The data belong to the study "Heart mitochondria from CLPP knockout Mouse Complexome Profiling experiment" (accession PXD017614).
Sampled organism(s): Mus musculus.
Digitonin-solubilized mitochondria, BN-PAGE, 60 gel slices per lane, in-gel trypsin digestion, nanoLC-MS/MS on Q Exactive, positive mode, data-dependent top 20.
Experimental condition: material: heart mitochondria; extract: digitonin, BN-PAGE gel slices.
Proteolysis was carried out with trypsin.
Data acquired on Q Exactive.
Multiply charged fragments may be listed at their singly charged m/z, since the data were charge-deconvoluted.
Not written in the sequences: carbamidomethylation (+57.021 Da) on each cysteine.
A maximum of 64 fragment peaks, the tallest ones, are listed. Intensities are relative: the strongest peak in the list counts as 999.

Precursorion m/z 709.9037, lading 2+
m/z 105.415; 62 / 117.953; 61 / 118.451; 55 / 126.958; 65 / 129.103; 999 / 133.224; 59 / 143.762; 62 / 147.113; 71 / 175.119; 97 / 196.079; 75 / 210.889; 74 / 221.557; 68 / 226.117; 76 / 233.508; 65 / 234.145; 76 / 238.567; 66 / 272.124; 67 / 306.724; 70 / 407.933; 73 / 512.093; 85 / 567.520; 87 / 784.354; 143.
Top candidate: KAFDLQQILQSK [weak, 60%]
Annotation:
| m/z | ion |
|---|---|
| 129.103 | y1-H2O |
| 234.145 | y2 |
| 147.113 | y1 |